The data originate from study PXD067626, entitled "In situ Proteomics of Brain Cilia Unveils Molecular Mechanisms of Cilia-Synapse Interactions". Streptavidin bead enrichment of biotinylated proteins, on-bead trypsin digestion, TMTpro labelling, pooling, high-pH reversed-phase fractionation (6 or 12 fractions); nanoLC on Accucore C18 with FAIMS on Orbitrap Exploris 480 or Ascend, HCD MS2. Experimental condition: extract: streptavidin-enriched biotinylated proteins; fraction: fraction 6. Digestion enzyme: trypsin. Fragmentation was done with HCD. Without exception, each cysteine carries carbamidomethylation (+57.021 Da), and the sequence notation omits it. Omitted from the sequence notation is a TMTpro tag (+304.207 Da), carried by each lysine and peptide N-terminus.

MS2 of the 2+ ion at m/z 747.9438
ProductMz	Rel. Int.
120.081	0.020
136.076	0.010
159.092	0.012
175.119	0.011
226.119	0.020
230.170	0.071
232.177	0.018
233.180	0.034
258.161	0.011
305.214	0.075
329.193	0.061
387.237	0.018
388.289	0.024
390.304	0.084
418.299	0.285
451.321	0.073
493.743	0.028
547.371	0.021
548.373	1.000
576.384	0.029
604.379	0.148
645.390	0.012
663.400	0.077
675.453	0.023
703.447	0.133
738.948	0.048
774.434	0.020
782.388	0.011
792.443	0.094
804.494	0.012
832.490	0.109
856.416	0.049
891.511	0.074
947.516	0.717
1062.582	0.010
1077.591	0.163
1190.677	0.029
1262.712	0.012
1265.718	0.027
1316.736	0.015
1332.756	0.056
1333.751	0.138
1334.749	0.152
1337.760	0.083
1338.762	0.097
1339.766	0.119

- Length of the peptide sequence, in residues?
  Residues: 7.

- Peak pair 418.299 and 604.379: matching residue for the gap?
  A residue mass of 186.079, that of tryptophan (W), matches the observed gap of 186.080.

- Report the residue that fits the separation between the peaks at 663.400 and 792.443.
  Spacing 129.043 -> glutamate (E), residue mass 129.043.

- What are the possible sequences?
  LWVEDPK
Estimated confidence: 99%

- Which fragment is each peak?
  159.092 imm(W), 305.214 tag ion, 390.304 a_1, 418.299 b_1, 451.321 y_1, 548.373 y_2, 576.384 a_2, 604.379 b_2, 645.390 y_3-H2O, 663.400 y_3, 675.453 a_3, 703.447 b_3, 774.434 y_4-H2O, 792.443 y_4, 804.494 a_4, 832.490 b_4, 891.511 y_5, 947.516 b_5, 1077.591 y_6